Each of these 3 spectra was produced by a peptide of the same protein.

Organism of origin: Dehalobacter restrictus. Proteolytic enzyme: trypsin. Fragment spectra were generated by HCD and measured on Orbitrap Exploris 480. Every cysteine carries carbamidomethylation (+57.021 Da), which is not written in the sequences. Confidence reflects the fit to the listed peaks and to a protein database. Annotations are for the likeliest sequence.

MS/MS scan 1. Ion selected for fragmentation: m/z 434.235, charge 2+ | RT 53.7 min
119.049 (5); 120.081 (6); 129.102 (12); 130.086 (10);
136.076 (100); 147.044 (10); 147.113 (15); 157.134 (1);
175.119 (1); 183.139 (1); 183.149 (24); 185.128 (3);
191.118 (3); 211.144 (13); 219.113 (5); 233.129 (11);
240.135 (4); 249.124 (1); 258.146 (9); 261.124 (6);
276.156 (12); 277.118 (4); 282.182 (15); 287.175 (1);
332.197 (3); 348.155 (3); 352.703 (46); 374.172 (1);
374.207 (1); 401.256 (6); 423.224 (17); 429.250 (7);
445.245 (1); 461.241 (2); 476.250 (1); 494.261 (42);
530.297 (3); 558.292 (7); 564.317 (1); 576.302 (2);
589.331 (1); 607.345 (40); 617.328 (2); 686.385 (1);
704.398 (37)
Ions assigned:
| m/z | ion |
|---|---|
| 147.113 | y1 |
| 276.156 | y2 |
| 423.224 | y3 |
| 494.261 | y4 |
| 607.345 | y5 |
| 704.398 | y6 |
| 352.703 | y6^2 |
| 261.124 | b2 |
| 374.207 | b3 |
| 445.245 | b4 |
| 129.102 | y1-H2O |
| 130.086 | y1-NH3 |
| 258.146 | y2-H2O |
| 476.250 | y4-H2O |
| 589.331 | y5-H2O |
| 686.385 | y6-H2O |
| 233.129 | a2 |
| 157.134 | int LA-CO |
| 183.149 | int PL-CO |
| 185.128 | int LA |
| 191.118 | int AF-CO |
| 211.144 | int PL |
| 219.113 | int AF |
| 249.124 | int FE-CO |
| 277.118 | int FE |
| 282.182 | int PLA |
| 332.197 | int LAF |
| 348.155 | int AFE |
| 429.250 | int PLAF |
| 461.241 | int LAFE |
| 558.292 | int PLAFE |
| 120.081 | immonium F |
| 136.076 | immonium Y |
Assignment: YPLAFEK (99%)

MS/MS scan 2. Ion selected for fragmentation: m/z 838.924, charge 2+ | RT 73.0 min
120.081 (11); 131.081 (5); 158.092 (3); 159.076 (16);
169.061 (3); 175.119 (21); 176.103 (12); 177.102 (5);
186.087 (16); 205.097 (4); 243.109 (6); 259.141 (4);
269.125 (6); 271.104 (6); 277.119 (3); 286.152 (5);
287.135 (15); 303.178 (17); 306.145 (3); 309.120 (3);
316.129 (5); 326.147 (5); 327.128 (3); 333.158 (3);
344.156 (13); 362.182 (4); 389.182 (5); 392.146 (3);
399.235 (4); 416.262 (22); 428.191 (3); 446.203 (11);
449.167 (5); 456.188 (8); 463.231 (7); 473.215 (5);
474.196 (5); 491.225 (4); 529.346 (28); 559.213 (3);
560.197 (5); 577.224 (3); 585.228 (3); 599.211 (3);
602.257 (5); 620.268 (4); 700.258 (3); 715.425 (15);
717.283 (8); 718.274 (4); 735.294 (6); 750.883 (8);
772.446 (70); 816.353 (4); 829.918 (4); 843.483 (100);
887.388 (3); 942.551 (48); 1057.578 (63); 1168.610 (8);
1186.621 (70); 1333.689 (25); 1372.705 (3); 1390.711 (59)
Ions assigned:
| m/z | ion |
|---|---|
| 175.119 | y1 |
| 303.178 | y2 |
| 416.262 | y3 |
| 529.346 | y4 |
| 715.425 | y5 |
| 772.446 | y6 |
| 843.483 | y7 |
| 942.551 | y8 |
| 1057.578 | y9 |
| 1186.621 | y10 |
| 1333.689 | y11 |
| 1390.711 | y12 |
| 159.076 | b2 |
| 287.135 | b3 |
| 344.156 | b4 |
| 491.225 | b5 |
| 620.268 | b6 |
| 735.294 | b7 |
| 158.092 | y1-NH3 |
| 286.152 | y2-NH3 |
| 399.235 | y3-NH3 |
| 1168.610 | y10-H2O |
| 1372.705 | y12-H2O |
| 750.883 | y13-H2O^2 |
| 269.125 | b3-H2O |
| 326.147 | b4-H2O |
| 327.128 | b4-NH3 |
| 473.215 | b5-H2O |
| 474.196 | b5-NH3 |
| 602.257 | b6-H2O |
| 717.283 | b7-H2O |
| 718.274 | b7-NH3 |
| 816.353 | b8-H2O |
| 887.388 | b9-H2O |
| 131.081 | a2 |
| 259.141 | a3 |
| 463.231 | a5 |
| 829.918 | precursor-H2O^2 |
| 177.102 | int GF-CO |
| 186.087 | int GQ |
| 205.097 | int GF |
| 243.109 | int GQG |
| 277.119 | int FE |
| 333.158 | int QGF |
| 392.146 | int FED |
| 449.167 | int GFED |
| 120.081 | immonium F |
Assignment: TGQGFEDVAGWLLQR (99%)

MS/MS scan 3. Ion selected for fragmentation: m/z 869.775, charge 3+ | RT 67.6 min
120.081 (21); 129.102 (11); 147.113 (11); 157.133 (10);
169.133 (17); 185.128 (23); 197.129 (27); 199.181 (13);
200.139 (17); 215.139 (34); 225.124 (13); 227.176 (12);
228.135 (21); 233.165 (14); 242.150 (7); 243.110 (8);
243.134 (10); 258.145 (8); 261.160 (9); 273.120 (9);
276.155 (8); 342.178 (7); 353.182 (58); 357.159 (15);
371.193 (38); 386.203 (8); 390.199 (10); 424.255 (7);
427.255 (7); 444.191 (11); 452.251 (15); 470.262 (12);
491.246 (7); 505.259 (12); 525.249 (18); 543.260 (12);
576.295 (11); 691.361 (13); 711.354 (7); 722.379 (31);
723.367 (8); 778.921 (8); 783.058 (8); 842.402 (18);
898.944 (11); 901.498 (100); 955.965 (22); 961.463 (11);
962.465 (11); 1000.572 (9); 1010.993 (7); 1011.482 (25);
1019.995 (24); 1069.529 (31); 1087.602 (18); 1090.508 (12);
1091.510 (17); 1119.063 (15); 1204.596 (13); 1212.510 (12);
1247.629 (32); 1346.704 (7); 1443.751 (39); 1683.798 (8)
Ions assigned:
| m/z | ion |
|---|---|
| 147.113 | y1 |
| 276.155 | y2 |
| 505.259 | y4 |
| 576.295 | y5 |
| 723.367 | y6 |
| 711.354 | y12^2 |
| 1683.798 | y14 |
| 842.402 | y14^2 |
| 898.944 | y15^2 |
| 955.965 | y16^2 |
| 1019.995 | y17^2 |
| 1069.529 | y18^2 |
| 1119.063 | y19^2 |
| 243.134 | b2 |
| 371.193 | b3 |
| 470.262 | b4 |
| 129.102 | y1-H2O |
| 258.145 | y2-H2O |
| 386.203 | y3-H2O |
| 1010.993 | y17-H2O^2 |
| 1011.482 | y17-NH3^2 |
| 225.124 | b2-H2O |
| 353.182 | b3-H2O |
| 452.251 | b4-H2O |
| 215.139 | a2 |
| 157.133 | int IA-CO |
| 185.128 | int IA |
| 200.139 | int QV-CO |
| 228.135 | int QV |
| 233.165 | int IF-CO |
| 242.150 | int IQ |
| 243.110 | int QN |
| 261.160 | int IF |
| 342.178 | int VQN |
| 120.081 | immonium F |
Assignment: EIQVVQNIFDENDRIAFATQEK (99%)

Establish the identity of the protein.
Hydrogenase nickel incorporation protein HypB (hypB, A0A857DIQ1).

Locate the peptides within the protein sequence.
EIQVVQNIFDENDRIAFATQEK (5-26), YPLAFEK (152-158), TGQGFEDVAGWLLQR (200-214).

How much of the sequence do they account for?
They cover 20% of the protein, 44 of its 216 residues.